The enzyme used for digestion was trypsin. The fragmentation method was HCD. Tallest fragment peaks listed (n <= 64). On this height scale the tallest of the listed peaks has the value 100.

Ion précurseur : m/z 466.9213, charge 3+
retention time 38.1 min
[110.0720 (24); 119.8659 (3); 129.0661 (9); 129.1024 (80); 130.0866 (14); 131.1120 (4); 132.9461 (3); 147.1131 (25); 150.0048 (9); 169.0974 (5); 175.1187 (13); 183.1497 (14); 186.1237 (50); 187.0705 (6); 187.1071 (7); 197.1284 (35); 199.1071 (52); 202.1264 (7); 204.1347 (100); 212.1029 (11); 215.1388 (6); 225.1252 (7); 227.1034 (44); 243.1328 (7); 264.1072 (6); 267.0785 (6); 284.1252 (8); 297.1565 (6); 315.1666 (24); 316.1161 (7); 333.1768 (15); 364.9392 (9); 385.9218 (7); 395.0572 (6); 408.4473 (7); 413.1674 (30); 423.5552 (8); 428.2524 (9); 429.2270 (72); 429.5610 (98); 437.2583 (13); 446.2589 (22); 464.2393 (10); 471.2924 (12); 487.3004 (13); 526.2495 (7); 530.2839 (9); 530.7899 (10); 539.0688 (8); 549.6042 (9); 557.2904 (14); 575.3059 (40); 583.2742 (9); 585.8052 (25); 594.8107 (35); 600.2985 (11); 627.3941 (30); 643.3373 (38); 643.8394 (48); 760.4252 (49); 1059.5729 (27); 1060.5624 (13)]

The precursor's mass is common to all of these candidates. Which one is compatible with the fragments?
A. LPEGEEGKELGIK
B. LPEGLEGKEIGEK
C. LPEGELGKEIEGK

Candidate C: LPEGELGKEIEGK. The number of matched b and y ions is 7 for A, 9 for B and 12 for C.

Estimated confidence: confident, 99%
Fragment annotation:
y1-H2O: 129.1024
y1-NH3: 130.0866
y1: 147.1131
a2: 183.1497
y2-H2O: 186.1237
int. EG: 187.0705
y2-NH3: 187.1071
int. PE-CO: 199.1071
y2: 204.1347
int. EL-CO: 215.1388
int. EL-H2O: 225.1252
int. PE: 227.1034
int. EL: 243.1328
int. PEG: 284.1252
y3-H2O: 315.1666
int. EGE: 316.1161
y3: 333.1768
int. PEGE: 413.1674
y4-H2O: 428.2524
y12+++: 429.2270
y12+++ 13C: 429.5610
y8++: 437.2583
y4: 446.2589
b5: 526.2495
y10++: 530.2839
y10++ 13C: 530.7899
y5-H2O: 557.2904
y5: 575.3059
int. PEGELG: 583.2742
y11-H2O++: 585.8052
y11++: 594.8107
y12++: 643.3373
y12++ 13C: 643.8394
y7: 760.4252
y10: 1059.5729